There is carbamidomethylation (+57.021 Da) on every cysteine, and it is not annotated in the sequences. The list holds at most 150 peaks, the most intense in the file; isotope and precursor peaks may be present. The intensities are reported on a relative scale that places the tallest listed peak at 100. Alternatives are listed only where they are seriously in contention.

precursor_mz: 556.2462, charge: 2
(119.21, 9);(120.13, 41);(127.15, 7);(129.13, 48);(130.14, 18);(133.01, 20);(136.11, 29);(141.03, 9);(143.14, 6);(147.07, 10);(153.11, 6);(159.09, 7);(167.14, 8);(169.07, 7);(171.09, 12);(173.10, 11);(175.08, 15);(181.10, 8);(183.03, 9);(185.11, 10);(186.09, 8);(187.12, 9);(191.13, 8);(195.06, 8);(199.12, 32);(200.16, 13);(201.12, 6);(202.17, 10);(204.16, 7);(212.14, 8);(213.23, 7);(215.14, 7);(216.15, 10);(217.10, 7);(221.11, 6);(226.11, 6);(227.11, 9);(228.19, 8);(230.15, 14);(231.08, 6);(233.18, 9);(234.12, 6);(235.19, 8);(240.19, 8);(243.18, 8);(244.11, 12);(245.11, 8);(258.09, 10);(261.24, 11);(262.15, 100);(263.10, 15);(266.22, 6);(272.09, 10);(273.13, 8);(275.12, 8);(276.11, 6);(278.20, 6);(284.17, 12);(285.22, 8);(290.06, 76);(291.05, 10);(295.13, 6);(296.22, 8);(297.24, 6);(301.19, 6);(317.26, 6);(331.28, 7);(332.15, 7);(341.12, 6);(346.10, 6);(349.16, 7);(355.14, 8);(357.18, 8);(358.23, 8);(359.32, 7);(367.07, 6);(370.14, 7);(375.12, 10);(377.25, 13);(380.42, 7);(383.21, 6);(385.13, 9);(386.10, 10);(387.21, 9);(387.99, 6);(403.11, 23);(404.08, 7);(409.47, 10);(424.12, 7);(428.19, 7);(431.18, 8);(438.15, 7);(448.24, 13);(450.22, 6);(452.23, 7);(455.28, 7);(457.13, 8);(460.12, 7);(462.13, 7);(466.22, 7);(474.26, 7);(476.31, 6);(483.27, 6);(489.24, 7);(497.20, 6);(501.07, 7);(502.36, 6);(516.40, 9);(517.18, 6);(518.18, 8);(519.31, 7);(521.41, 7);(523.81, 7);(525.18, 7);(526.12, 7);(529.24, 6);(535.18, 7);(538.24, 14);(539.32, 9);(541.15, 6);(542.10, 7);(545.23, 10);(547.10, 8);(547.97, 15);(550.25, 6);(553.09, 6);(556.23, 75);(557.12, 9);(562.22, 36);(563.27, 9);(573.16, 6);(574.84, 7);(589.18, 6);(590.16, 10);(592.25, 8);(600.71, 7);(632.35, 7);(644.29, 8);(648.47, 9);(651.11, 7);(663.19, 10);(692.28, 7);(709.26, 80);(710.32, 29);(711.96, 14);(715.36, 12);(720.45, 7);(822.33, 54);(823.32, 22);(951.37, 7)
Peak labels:
175.08	y1+
262.15	y2+
377.25	y3+
448.24	y4+
562.22	y5+
709.26	y6+
355.14	y6++
822.33	y7+
951.37	y8+
290.06	b2+
403.11	b3+
550.25	b4+
244.11	y2-H2O+
431.18	y4-NH3+
545.23	y5-NH3+
692.28	y6-NH3+
272.09	b2-H2O+
385.13	b3-H2O+
133.01	a1+
375.12	a3+
120.13	imm F
404.08	b3+ iso1
563.27	y5+ iso1
710.32	y6+ iso1
823.32	y7+ iso1
Hits:
- CEIFNADSR 99%
Modifications: only the fixed ones | Matched intensity: 35% | Measured neutral mass: 1110.478 Da | Order taken from the database: none

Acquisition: Sample: Plasmodium berghei anka. Fragment masses are of low resolution, good to about 0.5 m/z.